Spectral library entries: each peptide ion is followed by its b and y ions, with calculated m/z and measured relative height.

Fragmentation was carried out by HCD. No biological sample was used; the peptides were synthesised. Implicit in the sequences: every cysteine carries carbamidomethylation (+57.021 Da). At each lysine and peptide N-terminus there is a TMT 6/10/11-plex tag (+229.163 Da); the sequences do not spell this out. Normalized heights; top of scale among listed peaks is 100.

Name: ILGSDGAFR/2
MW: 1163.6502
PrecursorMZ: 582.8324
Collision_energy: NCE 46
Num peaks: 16
175.119 72 y1+
322.187 7 y2+
343.254 50 b1+
355.167 4 y7++
393.224 3 y3+
450.246 100 y4+
456.338 21 b2+
513.360 15 b3+
565.273 3 y5+
600.392 9 b4+
652.305 3 y6+
709.326 9 y7+
715.419 31 b5+
772.440 31 b6+
822.410 14 y8+
843.477 6 b7+

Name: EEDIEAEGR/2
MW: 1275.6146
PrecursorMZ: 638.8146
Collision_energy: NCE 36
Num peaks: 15
175.119 100 y1+
232.140 75 y2+
359.213 15 b1+
361.183 10 y3+
432.220 50 y4+
488.255 15 b2+
603.282 90 b3+
674.347 65 y6+
716.366 40 b4+
789.374 15 y7+
845.409 60 b5+
916.446 30 b6+
918.416 15 y8+
1045.489 35 b7+
1102.510 15 b8+

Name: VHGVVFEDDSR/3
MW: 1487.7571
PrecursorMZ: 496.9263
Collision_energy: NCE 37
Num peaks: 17
175.119 9 y1+
233.652 74 b2++
262.163 100 b3++
311.697 34 b4++
329.239 24 b1+
361.232 7 b5++
377.178 19 y3+
466.298 17 b2+
492.205 19 y4+
523.319 74 b3+
621.247 33 y5+
622.387 37 b4+
721.456 7 b5+
768.316 55 y6+
867.384 24 y7+
966.453 2 y8+
1023.474 2 y9+

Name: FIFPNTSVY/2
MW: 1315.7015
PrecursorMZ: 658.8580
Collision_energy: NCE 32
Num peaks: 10
182.081 6 y1+
281.150 6 y2+
377.239 3 b1+
490.323 18 b2+
637.391 100 b3+
734.444 1 b4+
848.487 17 b5+
949.534 5 b6+
1036.567 12 b7+
1135.635 2 b8+

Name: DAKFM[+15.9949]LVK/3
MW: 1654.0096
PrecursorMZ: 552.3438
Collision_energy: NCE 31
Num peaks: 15
345.197 81 b1+
376.276 79 y1+
387.250 48 b3++
416.234 18 b2+
460.784 58 b4++
475.344 64 y2+
534.302 69 b5++
588.428 61 y3+
590.844 60 b6++
620.399 17 y6++
640.378 62 b7++
655.917 100 y7++
735.464 18 y4+
882.532 16 y5+
1279.748 14 b7+

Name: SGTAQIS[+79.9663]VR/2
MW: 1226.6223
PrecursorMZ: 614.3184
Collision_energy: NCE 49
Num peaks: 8
175.119 100 y1+
274.187 20 y2+
317.202 17 b1+
374.224 15 b2+
475.271 71 b3+
546.308 62 b4+
674.367 41 b5+
787.451 2 b6+

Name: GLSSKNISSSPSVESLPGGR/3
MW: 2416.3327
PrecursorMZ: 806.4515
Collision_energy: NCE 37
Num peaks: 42
175.119 31 y1+
232.140 4 y2+
287.192 23 b1+
289.162 5 y3+
386.215 100 y4+
400.276 25 b2+
466.302 26 b5++
487.308 14 b3+
499.299 16 y5+
499.767 7 y10++
523.324 94 b6++
574.340 9 b4+
579.866 68 b7++
586.331 68 y6+
623.382 58 b8++
666.898 47 b9++
710.414 71 b10++
715.373 25 y7+
758.940 2 b11++
802.456 45 b12++
814.442 12 y8+
851.991 15 b13++
901.474 16 y9+
916.512 31 b14++
922.507 5 y16++
960.028 23 b15++
966.023 7 y17++
998.527 58 y10+
1009.539 13 y18++
1016.570 8 b16++
1045.641 5 b6+
1066.081 4 y19++
1085.559 23 y11+
1122.118 18 b19++
1158.725 3 b7+
1172.591 23 y12+
1245.757 3 b8+
1259.623 38 y13+
1332.789 2 b9+
1372.707 7 y14+
1419.821 3 b10+
1486.750 6 y15+

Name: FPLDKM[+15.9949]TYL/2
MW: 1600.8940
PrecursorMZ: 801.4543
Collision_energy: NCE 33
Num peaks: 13
295.165 2 y2+
377.239 100 b1+
474.291 2 b2+
530.334 10 b5++
587.375 5 b3+
603.852 5 b6++
613.339 8 y8++
654.375 9 b7++
702.402 40 b4+
735.907 15 b8++
900.506 13 y5+
1015.533 2 y6+
1225.670 24 y8+